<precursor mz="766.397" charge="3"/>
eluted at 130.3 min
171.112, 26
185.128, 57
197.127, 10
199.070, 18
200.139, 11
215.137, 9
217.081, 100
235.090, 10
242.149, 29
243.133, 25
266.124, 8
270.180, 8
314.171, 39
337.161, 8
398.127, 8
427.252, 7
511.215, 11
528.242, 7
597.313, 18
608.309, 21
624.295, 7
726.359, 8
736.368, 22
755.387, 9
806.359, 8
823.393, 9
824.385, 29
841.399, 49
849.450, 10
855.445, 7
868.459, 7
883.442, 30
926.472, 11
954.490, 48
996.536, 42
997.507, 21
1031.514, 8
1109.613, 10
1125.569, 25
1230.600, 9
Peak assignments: y(2) +ES (235.090); y(9) (1031.514); y(12) +GAA (1230.600); b(2) +IA (185.128); b(3) +E (314.171); b(4) +L (427.252); b(9) (841.399); b(10) +I (954.490); y(2)-H2O (217.081); y(8)-H2O (926.472); b(9)-H2O (823.393); b(9)-NH3 (824.385); LG internal (171.112); EL-CO internal (215.137); AGI internal (242.149); EL internal (243.133); HQ internal (266.124); AHQ internal (337.161)
Proposed peptides:
- IAELGNDAGIIGAASLAHQFLES (good, 90%)
Modifications: none; Molecular formula: C101H161N27O34; Cleavages seen: 8 of 22; From protein: Glucokinase (IGS65_005220, A0AAX1JZK8); Organism: Streptococcus mutans; Neutral mass: 2296.169 Da; Stretches of unproven order: I1-A2, G5-G9, G12-A14, S15-L21, E22-S23

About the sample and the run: Sample from Streptococcus mutans serotype C. The sample: material: cytoplasmic membrane; medium: Terleckyj defined medium; genotype: sfp deletion. Digestion: trypsin. Acquisition was done on Q Exactive HF.